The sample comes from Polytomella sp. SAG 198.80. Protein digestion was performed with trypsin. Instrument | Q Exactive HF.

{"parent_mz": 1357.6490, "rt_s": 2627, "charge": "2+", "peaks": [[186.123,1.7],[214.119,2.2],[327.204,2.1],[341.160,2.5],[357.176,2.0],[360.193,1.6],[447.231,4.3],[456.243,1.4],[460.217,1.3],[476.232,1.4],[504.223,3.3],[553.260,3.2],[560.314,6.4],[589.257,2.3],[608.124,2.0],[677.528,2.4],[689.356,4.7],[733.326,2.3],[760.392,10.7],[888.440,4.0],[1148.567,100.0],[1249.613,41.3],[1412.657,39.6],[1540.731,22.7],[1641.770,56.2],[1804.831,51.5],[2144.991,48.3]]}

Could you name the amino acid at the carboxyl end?
R (arginine).

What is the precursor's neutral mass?
Applying (m/z − 1.00728) × 2 yields 2713.283 Da.

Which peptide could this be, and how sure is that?
NVLENPGWYTQYTPYQAEISQGR
Match probability: 0.99

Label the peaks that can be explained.
186.123 → a2
214.119 → b2
327.204 → b3
341.160 → internal PGW
357.176 → internal LEN
360.193 → y3
447.231 → y4
456.243 → b4
460.217 → internal PYQA
504.223 → internal PGWY
553.260 → b5-NH3
560.314 → y5
589.257 → internal PYQAE
689.356 → y6
733.326 → internal PGWYTQ
760.392 → y7
888.440 → y8
1148.567 → y10
1249.613 → y11
1412.657 → y12
1540.731 → y13
1641.770 → y14
1804.831 → y15
2144.991 → y18

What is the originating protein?
Glycine cleavage system P-protein N-terminal domain-containing protein (PPAR00522_LOCUS19934, A0A7S0VS26, Polytomella parva), residues 195 to 217.

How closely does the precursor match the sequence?
The computed m/z is 1357.6459; the error is therefore +2.3 ppm.

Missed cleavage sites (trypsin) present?
No missed cleavages.